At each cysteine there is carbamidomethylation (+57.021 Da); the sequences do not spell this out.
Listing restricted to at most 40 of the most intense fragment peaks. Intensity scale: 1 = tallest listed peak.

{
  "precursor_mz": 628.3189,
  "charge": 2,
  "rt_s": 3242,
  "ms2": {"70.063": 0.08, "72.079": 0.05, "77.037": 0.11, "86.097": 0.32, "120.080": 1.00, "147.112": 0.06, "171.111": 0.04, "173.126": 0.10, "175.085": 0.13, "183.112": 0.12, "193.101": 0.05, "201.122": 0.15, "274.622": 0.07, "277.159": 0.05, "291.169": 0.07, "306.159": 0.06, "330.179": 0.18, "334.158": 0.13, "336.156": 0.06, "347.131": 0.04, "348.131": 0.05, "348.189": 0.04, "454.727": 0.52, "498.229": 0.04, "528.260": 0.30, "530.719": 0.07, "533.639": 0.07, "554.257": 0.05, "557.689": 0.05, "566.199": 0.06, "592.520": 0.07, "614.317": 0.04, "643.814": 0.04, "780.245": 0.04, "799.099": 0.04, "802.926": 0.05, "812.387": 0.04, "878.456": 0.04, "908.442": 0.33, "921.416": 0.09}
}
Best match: ISFPGGGVYSGSK (good, 90%)
Mods: none
Chemical formula: C57H86N14O18
Explained intensity: 69%
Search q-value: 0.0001
Source protein: SDR family oxidoreductase (yusZ4, I3R2E7)
Fragment annotation: {"y_1+": 147.11, "y_3+": 291.17, "y_10+": 908.44, "y_10++": 454.73, "y_11++": 528.26, "b_2+": 201.12, "b_3+": 348.19, "b_9+": 878.46, "b_2-H2O+": 183.11, "b_3-H2O+": 330.18, "a_2+": 173.13, "imm. P": 70.06, "imm. V": 72.08, "imm. L/I": 86.10, "imm. F": 120.08}

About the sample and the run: The sample analysed here came from Haloferax mediterranei ATCC 33500. The study characterises the membrane proteome of the haloarchaeon Haloferax mediterranei grown anaerobically with nitrate (denitrifying conditions). Membranes were solubilised with Triton X-100 into micelles, which were enriched for denitrification enzymes by two anion-exchange chromatography steps, and the crude extract and eluates were analysed by LC-MS/MS. Sample details: strain: R-4 (ATCC 33500); material: membrane fraction (detergent micelles); genotype: wild type; treatment: anaerobic with 50 mM nitrate (denitrifying); time: 6 days anaerobic incubation; medium: 20% salt water with 0.5% yeast extract; extract: Triton X-100 solubilised membrane proteins; method: reversed-phase peptide LC, positive ESI QTOF, Auto MS/MS. Protease for the digest: trypsin. For these spectra the fragmentation method was CID.